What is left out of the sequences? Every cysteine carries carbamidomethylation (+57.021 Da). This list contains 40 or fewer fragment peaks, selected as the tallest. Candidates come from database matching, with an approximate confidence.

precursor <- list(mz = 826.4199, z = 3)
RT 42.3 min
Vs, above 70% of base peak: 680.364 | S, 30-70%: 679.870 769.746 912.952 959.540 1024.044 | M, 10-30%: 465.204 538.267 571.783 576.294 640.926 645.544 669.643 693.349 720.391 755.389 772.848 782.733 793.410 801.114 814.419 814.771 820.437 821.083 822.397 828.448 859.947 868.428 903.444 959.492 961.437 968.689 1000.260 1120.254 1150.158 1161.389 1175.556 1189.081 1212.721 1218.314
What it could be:
#1 N(deam)GFIQSLKDDPSQSTNVLGEAKK, 15%
#2 NGFIQSLKDDPSQ(deam)STNVLGEAKK, 10%
#3 NGFIQSLKDDPSQSTN(deam)VLGEAKK, 10%
#4 another sequence or form, 65%
These differ only in where the modification sits.
Observed mass: 2476.238 Da
Peak labels (first sequence): 679.870 = y13++, 959.540 = y9

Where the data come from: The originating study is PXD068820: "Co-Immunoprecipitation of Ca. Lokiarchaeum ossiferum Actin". In terms of species, the sample is from Candidatus Lokiarchaeum ossiferum. The study asks which proteins interact with the archaeal actin homologue (Lokiactin) in the Asgard archaeon Candidatus Lokiarchaeum ossiferum, as part of work on actin-dependent protrusion dynamics and crawling motility. Formaldehyde-crosslinked enrichment cultures were lysed, and Lokiactin complexes were immunoprecipitated with an anti-Lokiactin antibody, with IgG beads as the negative control, in replicate pull-downs. Sample details: material: formaldehyde-crosslinked cell lysate; treatment: IgG beads (control); extract: immunoprecipitation, on-bead digest. The protein sample was treated with trypsin for digestion. Analysis was carried out on timsTOF HT.